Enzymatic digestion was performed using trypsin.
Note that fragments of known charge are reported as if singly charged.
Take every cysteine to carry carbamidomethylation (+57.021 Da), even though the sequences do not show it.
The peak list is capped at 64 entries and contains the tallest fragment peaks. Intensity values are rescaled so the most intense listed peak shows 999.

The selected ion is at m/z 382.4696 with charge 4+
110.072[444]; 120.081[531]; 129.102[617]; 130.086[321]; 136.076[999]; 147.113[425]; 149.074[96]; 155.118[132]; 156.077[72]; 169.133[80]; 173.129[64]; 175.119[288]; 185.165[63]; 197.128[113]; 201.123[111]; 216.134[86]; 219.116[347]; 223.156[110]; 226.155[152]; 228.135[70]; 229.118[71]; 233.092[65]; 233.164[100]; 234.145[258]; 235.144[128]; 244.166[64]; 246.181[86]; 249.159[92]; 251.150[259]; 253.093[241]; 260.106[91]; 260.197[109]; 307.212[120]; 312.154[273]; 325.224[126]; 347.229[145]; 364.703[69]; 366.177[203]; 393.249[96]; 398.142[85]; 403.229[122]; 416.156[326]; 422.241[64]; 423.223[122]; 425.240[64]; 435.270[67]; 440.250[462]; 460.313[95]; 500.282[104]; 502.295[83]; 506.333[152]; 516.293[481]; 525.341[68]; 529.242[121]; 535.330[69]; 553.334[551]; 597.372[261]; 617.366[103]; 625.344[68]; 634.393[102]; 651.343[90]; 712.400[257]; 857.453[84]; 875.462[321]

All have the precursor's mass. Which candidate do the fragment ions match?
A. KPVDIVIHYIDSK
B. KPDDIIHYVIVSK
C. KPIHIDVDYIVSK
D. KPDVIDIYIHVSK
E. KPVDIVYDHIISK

The answer is E.

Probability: 99%
Fragment matches: imm H 110.07; y1-H2O 129.10; y1-NH3 130.09; imm Y 136.08; y1 147.11; internal PV-CO 169.13; internal IS-CO 173.13; internal PV 197.13; internal IS 201.12; y2-H2O 216.13; internal HI-CO 223.16; b2 226.16; internal DI 229.12; y2 234.15; internal HI 251.15; internal DH 253.09; b3-H2O 307.21; internal PVD 312.15; b3 325.22; y3 347.23; internal DHI 366.18; internal YDH 416.16; b4-H2O 422.24; b4-NH3 423.22; internal PVDI 425.24; b4 440.25; y4 460.31; a5 525.34; internal YDHI 529.24; b5 553.33; y5 597.37; b6-H2O 634.39; y6 712.40; y7-H2O 857.45; y7 875.46